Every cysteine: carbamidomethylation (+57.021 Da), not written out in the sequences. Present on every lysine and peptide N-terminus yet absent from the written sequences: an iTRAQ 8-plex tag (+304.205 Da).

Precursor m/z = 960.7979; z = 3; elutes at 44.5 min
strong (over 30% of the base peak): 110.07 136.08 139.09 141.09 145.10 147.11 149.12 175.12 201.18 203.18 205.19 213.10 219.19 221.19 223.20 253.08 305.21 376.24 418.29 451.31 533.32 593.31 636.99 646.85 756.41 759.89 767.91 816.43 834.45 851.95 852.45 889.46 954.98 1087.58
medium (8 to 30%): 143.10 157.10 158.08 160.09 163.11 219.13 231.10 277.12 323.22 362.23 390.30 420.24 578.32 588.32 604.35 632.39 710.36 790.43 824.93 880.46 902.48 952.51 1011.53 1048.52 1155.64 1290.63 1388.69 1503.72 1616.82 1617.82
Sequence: KSTDDHLENEMIFDSNFET
ID confidence: 0.90
Modified residues: only the fixed ones
Calculated monoisotopic mass: 2879.3745 Da
Precursor error: -0.9 ppm
Share of listed intensity explained: 16%
Bonds covered: 7 of 18
Protein: Beta-1,3-glucan binding protein (C7M84_011250, A0A423T1V1)
Residues: 1339-1357
Taxon: Penaeus vannamei
Precursor neutral mass: 2879.372 Da
Termini: one end was not made by the enzyme
Order not fixed by the main ion series: K1-D5, L7-E8, F13-T19
Annotated peaks:
* 110.07 = immonium H
* 231.10 = y2-H2O+
* 578.32 = b5++
* 646.85 = b6++
* 767.91 = b8++
* 824.93 = b9++
* 880.46 = b10-H2O++
* 889.46 = b10++
* 954.98 = b11++
* 1011.53 = b12++
* 1155.64 = b5+

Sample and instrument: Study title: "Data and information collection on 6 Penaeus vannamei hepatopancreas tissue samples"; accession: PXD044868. Organism(s): Penaeus vannamei. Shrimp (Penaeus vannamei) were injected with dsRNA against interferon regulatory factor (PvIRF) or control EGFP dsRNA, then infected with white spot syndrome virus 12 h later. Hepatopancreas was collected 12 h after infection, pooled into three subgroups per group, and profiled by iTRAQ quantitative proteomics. Enzymatic digestion was performed using trypsin. Spectrometer: Q Exactive HF.